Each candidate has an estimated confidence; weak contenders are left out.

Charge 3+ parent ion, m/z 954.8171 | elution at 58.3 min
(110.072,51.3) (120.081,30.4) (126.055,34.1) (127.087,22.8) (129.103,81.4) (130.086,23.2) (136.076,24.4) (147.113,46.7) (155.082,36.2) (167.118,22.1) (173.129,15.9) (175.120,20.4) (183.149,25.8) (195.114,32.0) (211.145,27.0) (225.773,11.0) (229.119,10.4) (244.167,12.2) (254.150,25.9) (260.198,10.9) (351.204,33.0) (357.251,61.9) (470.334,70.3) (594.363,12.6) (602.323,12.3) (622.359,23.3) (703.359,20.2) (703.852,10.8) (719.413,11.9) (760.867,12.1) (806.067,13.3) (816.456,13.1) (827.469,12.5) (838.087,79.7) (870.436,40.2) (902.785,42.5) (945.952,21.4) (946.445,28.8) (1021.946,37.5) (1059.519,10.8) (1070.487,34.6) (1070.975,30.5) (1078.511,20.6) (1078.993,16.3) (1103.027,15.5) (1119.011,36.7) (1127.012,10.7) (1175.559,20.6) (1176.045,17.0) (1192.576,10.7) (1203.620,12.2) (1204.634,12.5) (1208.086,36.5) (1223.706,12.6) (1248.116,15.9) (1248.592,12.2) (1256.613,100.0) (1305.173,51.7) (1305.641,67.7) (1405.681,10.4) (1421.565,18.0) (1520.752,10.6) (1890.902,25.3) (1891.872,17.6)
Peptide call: VGPPPPLSGGLPGTDN[Deamidated]SDEARDFDLPLK [0.90]
Elemental formula: C126H196N32O44 | Calculated mass: 2861.4083 Da | Bond coverage: 14 of 27 | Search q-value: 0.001 | Measured neutral mass: 2861.429 Da | Stretches of unproven order: V1-G2, P6-L7, G9-L11, P12-D15, S17-D18, E19-D24
Peak annotations:
(110.072,51.3)[?] (120.081,30.4)[immonium F] (126.055,34.1)[?] (127.087,22.8)[?] (129.103,81.4)[a2] (130.086,23.2)[y1-17] (136.076,24.4)[?] (147.113,46.7)[y1] (155.082,36.2)[?] (167.118,22.1)[?] (173.129,15.9)[?] (175.120,20.4)[?] (183.149,25.8)[?] (195.114,32.0)[?] (211.145,27.0)[?] (225.773,11.0)[?] (229.119,10.4)[?] (244.167,12.2)[?] (254.150,25.9)[b3] (260.198,10.9)[y2] (351.204,33.0)[b4] (357.251,61.9)[y3] (470.334,70.3)[y4] (594.363,12.6)[?] (602.323,12.3)[y10(2+)] (622.359,23.3)[?] (703.359,20.2)[y12(2+)] (703.852,10.8)[?] (719.413,11.9)[?] (760.867,12.1)[y13(2+)] (806.067,13.3)[?] (816.456,13.1)[?] (827.469,12.5)[?] (838.087,79.7)[?] (870.436,40.2)[y25(3+)] (902.785,42.5)[y26(3+)] (945.952,21.4)[y17(2+)] (946.445,28.8)[?] (1021.946,37.5)[?] (1059.519,10.8)[y20(2+)] (1070.487,34.6)[?] (1070.975,30.5)[?] (1078.511,20.6)[?] (1078.993,16.3)[?] (1103.027,15.5)[y21(2+)] (1119.011,36.7)[?] (1127.012,10.7)[?] (1175.559,20.6)[?] (1176.045,17.0)[?] (1192.576,10.7)[?] (1203.620,12.2)[y10] (1204.634,12.5)[y10+i] (1208.086,36.5)[y23(2+)] (1223.706,12.6)[?] (1248.116,15.9)[y24-17(2+)] (1248.592,12.2)[?] (1256.613,100.0)[y24(2+)] (1305.173,51.7)[?] (1305.641,67.7)[?] (1405.681,10.4)[y12] (1421.565,18.0)[?] (1520.752,10.6)[y13] (1890.902,25.3)[y17] (1891.872,17.6)[?]

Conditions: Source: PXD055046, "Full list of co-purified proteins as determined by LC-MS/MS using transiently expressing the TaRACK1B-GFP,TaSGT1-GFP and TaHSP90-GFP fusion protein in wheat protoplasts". Species sampled: Triticum aestivum. Sample conditions: material: protoplasts; genotype: transient expression of TaSGT1-GFP; treatment: bait TaSGT1-GFP; time: 16 h after transfection; extract: immunoprecipitation eluate. The protease used was trypsin. Fragmentation mode: HCD.